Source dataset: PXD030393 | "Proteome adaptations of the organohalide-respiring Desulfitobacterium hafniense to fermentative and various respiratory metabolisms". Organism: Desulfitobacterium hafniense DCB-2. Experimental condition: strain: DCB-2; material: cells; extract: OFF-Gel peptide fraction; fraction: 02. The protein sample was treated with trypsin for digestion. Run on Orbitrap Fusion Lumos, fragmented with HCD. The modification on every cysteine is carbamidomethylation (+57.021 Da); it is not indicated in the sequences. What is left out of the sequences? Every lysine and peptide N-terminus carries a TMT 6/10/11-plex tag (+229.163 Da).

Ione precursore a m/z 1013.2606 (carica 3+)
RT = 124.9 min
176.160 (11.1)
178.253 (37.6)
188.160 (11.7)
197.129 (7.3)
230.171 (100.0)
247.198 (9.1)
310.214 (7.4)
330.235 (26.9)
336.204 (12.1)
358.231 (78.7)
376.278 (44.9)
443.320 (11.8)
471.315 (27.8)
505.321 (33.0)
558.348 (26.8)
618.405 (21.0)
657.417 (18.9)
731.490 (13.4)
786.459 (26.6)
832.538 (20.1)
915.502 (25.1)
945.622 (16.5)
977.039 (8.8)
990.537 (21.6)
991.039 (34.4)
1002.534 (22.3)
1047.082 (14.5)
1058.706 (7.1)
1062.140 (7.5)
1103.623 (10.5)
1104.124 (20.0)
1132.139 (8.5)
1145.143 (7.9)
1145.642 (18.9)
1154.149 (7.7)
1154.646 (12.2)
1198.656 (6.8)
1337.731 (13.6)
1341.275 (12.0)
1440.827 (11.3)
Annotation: 376.28 [y1] | 505.32 [y2] | 618.41 [y3] | 731.49 [y4] | 832.54 [y5] | 945.62 [y6] | 1058.71 [y7] | 1062.14 [y17++] | 358.23 [b1] | 471.32 [b2] | 558.35 [b3] | 657.42 [b4] | 786.46 [b5] | 915.50 [b6] | 1002.53 [b7] | 1198.66 [b9] | 990.54 [b16++] | 1047.08 [b17++] | 1103.62 [b18++] | 1154.15 [b19++] | 1337.73 [b10-NH3] | 1145.14 [b19-H2O++] | 1145.64 [b19-NH3++] | 330.24 [a1] | 443.32 [a2] | 197.13 [internal PV] | 230.17 [tag ion] | 991.04 [b16++ iso1] | 1104.12 [b18++ iso1] | 1154.65 [b19++ iso1]
Interpretation: QISVEESPVRPSQLAELLTLIEK
Estimated confidence: firm
Chemical formula: C130[13C]8H235N31[15N]2O42
Error: +4.1 ppm
Share of listed intensity explained: 84%
Bond coverage: 15 of 22
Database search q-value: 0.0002
Observed mass: 3036.760 Da
Residues whose order the peaks leave open: P8-V9, R10-E16